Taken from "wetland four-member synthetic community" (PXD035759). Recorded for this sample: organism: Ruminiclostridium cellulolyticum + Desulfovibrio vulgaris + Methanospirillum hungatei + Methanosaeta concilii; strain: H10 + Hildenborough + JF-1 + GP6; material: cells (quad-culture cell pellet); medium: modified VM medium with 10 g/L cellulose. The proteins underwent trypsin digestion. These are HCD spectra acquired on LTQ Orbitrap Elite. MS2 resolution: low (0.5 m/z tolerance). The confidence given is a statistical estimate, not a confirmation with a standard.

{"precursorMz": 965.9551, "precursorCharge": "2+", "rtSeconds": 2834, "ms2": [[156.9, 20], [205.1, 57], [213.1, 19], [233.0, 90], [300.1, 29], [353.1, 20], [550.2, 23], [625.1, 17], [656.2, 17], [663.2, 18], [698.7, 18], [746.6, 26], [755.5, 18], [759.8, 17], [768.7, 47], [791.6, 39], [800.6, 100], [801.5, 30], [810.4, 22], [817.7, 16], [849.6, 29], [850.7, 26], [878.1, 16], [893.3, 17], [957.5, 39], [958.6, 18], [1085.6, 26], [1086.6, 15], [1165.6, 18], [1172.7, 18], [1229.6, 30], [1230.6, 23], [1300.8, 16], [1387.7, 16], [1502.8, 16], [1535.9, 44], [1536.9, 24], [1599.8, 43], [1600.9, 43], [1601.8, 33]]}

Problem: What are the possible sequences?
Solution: TMVPDSAGSQFFIM(+15.99)VER [99%]

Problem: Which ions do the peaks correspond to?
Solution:
205.1: a2
233.0: b2
550.2: y4
663.2: y5
791.6: y14-H2O^2
800.6: y14^2
810.4: y6
1085.6: y8
1086.6: y8 isotope
1172.7: y9
1229.6: y10
1230.6: y10 isotope
1300.8: y11
1387.7: y12
1502.8: y13
1599.8: y14
1600.9: y14 isotope

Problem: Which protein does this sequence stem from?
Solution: Peptidyl-prolyl cis-trans isomerase (Ccel_1402, B8I1F8, Ruminiclostridium cellulolyticum), residues 98 to 114.

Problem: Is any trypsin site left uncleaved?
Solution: There are none.